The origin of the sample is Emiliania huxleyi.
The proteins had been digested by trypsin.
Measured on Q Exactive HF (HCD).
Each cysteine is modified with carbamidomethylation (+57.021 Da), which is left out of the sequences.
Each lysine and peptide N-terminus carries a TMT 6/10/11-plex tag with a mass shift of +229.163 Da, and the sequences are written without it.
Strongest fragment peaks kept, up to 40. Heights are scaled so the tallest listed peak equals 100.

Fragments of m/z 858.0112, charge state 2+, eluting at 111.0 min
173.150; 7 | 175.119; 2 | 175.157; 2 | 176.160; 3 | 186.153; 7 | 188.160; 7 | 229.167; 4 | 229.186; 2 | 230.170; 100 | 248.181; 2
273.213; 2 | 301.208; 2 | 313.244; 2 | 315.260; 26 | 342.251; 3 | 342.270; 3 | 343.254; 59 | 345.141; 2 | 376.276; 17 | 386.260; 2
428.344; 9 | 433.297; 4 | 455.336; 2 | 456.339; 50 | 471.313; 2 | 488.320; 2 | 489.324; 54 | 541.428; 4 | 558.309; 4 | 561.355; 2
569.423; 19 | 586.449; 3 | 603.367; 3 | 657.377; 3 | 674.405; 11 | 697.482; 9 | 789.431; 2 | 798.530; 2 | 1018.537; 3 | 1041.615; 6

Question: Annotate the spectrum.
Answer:
whole tag	230.170
a1	315.260
b1	343.254
internal-TQD	345.141
y1	376.276
a2	428.344
b2	456.339
y2-18	471.313
y2	489.324
a3	541.428
b3	569.423
y3	603.367
y4-17	657.377
y4	674.405
b4	697.482
y5	789.431
b5	798.530
y7	1018.537
b7	1041.615

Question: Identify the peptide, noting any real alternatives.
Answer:
1. LLIQTQDANP(ox)K	0.90

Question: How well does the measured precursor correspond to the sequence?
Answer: By calculation the m/z is 858.0088, which means an error of +2.8 ppm.